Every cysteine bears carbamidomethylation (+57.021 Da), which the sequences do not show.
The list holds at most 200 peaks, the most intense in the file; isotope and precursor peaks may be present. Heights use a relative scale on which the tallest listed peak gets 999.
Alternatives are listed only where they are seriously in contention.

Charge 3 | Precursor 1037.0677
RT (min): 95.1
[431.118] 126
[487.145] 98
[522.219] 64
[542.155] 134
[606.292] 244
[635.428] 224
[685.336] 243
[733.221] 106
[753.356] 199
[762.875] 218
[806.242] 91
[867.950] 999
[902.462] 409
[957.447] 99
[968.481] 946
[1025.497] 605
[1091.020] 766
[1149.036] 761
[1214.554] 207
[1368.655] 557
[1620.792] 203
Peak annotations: 606.292 is y5, 753.356 is y6, 1368.655 is y11, 762.875 is y12++, 867.950 is y14++, 902.462 is y15-H3PO4++, 1025.497 is y17-H3PO4++, 1091.020 is y18-H3PO4++, 487.145 is b4-H3PO4
Hits:
1. [Acetyl]-MEDS[Phospho]MDMDMS[Phospho]PLRPQNYLFGCELK, probability 90%
PTMs: acetylation on the N-terminus, phosphorylation on S4 and phosphorylation on S10 | Chemical formula: C124H195N31O48P2S5 | Monoisotopic mass: 3108.1850 Da | Bond coverage: 5 of 23 | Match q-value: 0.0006 | Protein's organism: Homo sapiens | Order not fixed by the main ion series: M1-S10, P11-L12, P14-L18, G20-K24

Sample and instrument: Sample: Homo sapiens. Cells lysed in urea buffer, digested with trypsin beads, desalted on C18 plus carbon tips, phosphopeptides enriched with TiO2; label-free LC-MS/MS on a Q Exactive. The sample: strain: HL-60; material: acute myeloid leukaemia cell line cells; health: acute myeloid leukaemia; treatment: cytarabine; dose: 2 µM; time: 2 h; extract: phosphopeptide enrichment (TiO2). Digestion protease: trypsin. Measured on Q Exactive.